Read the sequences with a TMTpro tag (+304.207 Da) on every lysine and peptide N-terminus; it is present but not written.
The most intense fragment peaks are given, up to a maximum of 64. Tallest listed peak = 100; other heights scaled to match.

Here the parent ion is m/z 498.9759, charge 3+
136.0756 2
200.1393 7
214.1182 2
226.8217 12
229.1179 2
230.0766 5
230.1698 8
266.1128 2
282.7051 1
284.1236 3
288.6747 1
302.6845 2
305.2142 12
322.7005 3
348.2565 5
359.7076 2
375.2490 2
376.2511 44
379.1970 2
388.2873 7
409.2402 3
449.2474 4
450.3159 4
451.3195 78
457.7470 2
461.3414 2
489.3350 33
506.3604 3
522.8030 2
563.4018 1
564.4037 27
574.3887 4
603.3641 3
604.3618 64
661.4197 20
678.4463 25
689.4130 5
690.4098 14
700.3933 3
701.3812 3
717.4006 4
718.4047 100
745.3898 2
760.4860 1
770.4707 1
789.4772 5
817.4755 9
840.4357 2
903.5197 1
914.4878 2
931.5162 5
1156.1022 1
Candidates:
#1 ALDNVNLK - 50%
#2 ALDNVNIK - 50%
Observed mass: 1493.906 Da
Peak assignments, taking the likeliest candidate: 451.3195 -> y1 | 564.4037 -> y2 | 282.7051 -> y2++ | 678.4463 -> y3 | 376.2511 -> b1 | 489.3350 -> b2 | 604.3618 -> b3 | 718.4047 -> b4 | 817.4755 -> b5 | 931.5162 -> b6 | 661.4197 -> y3-NH3 | 760.4860 -> y4-NH3 | 700.3933 -> b4-H2O | 701.3812 -> b4-NH3 | 914.4878 -> b6-NH3 | 348.2565 -> a1 | 461.3414 -> a2 | 690.4098 -> a4 | 789.4772 -> a5 | 903.5197 -> a6 | 214.1182 -> int. NV | 229.1179 -> int. LD | 230.0766 -> int. DN | 305.2142 -> cleaved tag

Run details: Proteolysis was carried out with trypsin. Source instrument: Orbitrap Fusion Lumos.